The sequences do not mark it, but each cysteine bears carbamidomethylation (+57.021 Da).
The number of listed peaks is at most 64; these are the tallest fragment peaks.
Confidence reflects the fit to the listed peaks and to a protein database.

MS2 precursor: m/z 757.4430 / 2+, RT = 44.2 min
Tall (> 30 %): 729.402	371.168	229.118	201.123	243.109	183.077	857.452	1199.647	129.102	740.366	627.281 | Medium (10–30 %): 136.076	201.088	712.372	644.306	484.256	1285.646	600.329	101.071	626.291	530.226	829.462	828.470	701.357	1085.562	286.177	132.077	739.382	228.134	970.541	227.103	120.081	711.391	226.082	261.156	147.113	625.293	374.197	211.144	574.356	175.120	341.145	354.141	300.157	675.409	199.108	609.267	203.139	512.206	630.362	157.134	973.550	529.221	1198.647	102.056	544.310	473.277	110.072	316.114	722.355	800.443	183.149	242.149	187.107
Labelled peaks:
203.139  y2
675.409  y6
243.109  b2
371.168  b3
484.256  b4
711.391  b7
226.082  b2-NH3
354.141  b3-NH3
101.071  immonium Q
136.076  immonium Y
Match: NQQIVAGKPLYVAI
Certainty: toss-up
Not ruled out: n/a
Neutral mass: 1512.871 Da

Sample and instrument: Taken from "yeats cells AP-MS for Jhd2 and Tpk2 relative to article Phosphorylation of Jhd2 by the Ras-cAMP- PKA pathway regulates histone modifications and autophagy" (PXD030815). The sample under study is from Saccharomyces cerevisiae. The digesting enzyme was trypsin. These are HCD spectra acquired on Q Exactive HF.